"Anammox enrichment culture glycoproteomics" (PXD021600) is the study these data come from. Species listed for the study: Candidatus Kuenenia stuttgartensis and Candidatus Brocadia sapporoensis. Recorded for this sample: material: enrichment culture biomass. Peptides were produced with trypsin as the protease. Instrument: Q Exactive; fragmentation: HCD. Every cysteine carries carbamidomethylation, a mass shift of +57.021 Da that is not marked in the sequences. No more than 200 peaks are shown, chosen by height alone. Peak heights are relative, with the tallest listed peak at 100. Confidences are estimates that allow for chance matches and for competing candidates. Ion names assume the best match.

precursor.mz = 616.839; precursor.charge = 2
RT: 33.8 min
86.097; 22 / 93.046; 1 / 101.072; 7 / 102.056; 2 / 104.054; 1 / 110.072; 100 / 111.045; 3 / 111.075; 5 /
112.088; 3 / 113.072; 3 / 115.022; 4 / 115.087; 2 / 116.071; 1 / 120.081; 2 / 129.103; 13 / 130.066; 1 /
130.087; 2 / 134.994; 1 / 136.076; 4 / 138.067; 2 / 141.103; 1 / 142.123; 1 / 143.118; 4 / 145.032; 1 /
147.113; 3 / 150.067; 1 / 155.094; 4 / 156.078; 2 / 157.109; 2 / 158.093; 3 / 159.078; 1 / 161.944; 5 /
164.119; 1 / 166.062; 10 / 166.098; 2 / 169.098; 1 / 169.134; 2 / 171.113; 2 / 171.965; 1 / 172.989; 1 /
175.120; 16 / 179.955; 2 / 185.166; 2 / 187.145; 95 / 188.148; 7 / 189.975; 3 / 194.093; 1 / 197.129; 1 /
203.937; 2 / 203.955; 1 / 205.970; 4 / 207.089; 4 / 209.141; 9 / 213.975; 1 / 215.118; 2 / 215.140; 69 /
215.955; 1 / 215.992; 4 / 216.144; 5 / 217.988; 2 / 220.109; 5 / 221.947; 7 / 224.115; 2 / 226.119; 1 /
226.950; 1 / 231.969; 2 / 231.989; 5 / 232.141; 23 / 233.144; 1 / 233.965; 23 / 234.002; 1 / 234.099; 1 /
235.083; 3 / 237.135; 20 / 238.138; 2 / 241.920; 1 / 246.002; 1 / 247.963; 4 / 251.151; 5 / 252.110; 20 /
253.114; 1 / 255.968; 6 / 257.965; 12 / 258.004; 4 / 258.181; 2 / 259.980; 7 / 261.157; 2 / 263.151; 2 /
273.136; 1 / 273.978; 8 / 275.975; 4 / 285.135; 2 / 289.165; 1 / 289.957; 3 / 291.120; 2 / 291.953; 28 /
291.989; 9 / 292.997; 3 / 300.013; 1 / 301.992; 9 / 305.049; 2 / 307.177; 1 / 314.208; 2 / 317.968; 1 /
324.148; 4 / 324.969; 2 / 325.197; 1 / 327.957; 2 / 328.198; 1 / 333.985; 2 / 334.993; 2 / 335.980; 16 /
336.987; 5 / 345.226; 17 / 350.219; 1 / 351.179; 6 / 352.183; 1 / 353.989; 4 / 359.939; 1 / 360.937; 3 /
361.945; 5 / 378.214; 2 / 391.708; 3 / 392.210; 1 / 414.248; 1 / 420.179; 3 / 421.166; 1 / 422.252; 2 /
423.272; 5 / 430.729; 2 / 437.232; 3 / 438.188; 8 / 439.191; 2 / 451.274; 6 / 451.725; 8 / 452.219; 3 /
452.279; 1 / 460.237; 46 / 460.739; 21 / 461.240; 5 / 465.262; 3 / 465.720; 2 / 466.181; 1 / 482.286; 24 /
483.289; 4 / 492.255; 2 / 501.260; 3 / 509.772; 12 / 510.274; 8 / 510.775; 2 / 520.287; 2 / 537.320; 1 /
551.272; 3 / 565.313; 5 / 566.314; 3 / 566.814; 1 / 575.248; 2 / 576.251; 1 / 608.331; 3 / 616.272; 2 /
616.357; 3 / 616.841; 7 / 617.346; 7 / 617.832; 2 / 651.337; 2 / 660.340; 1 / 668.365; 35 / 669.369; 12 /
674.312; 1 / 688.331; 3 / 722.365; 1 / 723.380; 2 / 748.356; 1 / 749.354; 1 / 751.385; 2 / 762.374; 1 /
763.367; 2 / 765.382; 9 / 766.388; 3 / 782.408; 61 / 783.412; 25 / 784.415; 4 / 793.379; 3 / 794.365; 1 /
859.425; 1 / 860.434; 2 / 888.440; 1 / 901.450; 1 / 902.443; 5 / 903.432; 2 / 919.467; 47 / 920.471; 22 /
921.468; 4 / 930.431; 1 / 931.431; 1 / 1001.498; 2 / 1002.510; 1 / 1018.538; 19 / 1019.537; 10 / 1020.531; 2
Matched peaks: y1 +R at 175.120; y2 +G at 232.141; y3 +L at 345.226; y4 +H at 482.286; y5 +W at 668.365; y6 +N at 782.408; y6^2 at 391.708; y7 +H at 919.467; y7^2 at 460.237; y8 +V at 1018.538; y8^2 at 509.772; b2 +TL at 215.140; b3 +V at 314.208; b5 +HN at 565.313; b6 +W at 751.385; y1-H2O at 157.109; y1-NH3 at 158.093; y3-NH3 at 328.198; y4-NH3 at 465.262; y5-NH3 at 651.337; y6-NH3 at 765.382; y7-NH3 at 902.443; y7-NH3^2 at 451.725; y8-NH3^2 at 501.260; b2-H2O at 197.129; a2 at 187.145; a5 at 537.320; p-NH3^2 at 608.331; p^2 at 616.841; internal LG-CO at 143.118; internal LG at 171.113; internal VH-CO at 209.141; internal HN-CO at 224.115; internal VH at 237.135; internal HL at 251.151; internal HN at 252.110; internal WH at 324.148; internal LVH at 350.219; internal VHN at 351.179; internal WHL at 437.232; internal HNW at 438.188; internal NWHL at 551.272; internal HNWH at 575.248; L/I immonium at 86.097; H immonium at 110.072; R-NH3 immonium at 112.088; H immonium+i at 111.075; a2+i at 188.148; b2+i at 216.144; y2+i at 233.144; internal VH+i at 238.138; internal HN+i at 253.114; internal VHN+i at 352.183; y6^2+i at 392.210; internal HNW+i at 439.191; y7^2+i at 460.739; y7^2+2i at 461.240; y4+i at 483.289; y8^2+i at 510.274; y8^2+2i at 510.775; b5+i at 566.314; internal HNWH+i at 576.251; p^2+i at 617.346; y5+i at 669.369; y6-NH3+i at 766.388; y6+i at 783.412; y6+2i at 784.415; y7+i at 920.471; y7+2i at 921.468; y8+i at 1019.537; y8+2i at 1020.531
Best match: TLVHNWHLGR (prob. 99%)
Calculated mass: 1231.6574 Da
Share of listed intensity explained: 69%
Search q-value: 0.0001
Protein's organism: Kuenenia stuttgartiensis
Observed mass: 1231.663 Da
Order taken from the database: T1-L2